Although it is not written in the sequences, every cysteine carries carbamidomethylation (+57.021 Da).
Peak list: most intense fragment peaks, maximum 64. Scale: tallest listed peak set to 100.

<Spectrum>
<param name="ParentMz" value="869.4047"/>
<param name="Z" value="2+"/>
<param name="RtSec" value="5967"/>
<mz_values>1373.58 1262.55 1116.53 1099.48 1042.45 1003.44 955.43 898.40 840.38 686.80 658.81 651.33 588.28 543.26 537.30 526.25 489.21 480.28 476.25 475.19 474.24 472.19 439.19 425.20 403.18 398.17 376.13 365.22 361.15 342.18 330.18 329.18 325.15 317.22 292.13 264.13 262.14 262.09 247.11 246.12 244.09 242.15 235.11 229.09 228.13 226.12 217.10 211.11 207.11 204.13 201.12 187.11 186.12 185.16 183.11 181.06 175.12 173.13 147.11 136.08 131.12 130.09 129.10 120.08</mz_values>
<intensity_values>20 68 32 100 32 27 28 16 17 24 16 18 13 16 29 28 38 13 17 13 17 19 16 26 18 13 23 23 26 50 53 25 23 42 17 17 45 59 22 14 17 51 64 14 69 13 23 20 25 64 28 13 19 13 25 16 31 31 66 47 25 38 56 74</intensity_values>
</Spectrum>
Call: FSIQYGSGSCNGYLGK
Posterior probability: 99%
Lower-ranked matches: none
Theoretical neutral mass: 1736.7828 Da
Precursor mass error: +6.9 ppm
Matched intensity: 58%
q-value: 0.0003
Protein: Aspartic protease 1 (asp-1, G5EEI4)
Protein positions: 132-147
Species: Caenorhabditis elegans
Order not fixed by the main ion series: F1-S2, I3-Q4, S9-N11
Interpreted peaks:
  147.11 y1
  204.13 y2
  317.22 y3
  480.28 y4
  537.30 y5
  898.40 y8
  955.43 y9
  1042.45 y10
  1099.48 y11
  1262.55 y12
  235.11 b2
  476.25 b4
  840.38 b8
  129.10 y1-H2O
  130.09 y1-NH3
  186.12 y2-H2O
  187.11 y2-NH3
  1373.58 y13-NH3
  686.80 y13-H2O 2+
  217.10 b2-H2O
  330.18 b3-H2O
  207.11 a2
  173.13 int. SI-CO
  183.11 int. SI-H2O
  201.12 int. SI
  242.15 int. IQ
  264.13 int. QY-CO
  292.13 int. QY
  329.18 int. SIQ
  120.08 immonium F
  136.08 immonium Y

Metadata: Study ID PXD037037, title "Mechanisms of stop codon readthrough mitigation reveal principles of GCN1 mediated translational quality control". Species in the dataset: Caenorhabditis elegans and Homo sapiens. The digesting enzyme was trypsin. Setup: Q Exactive HF, HCD.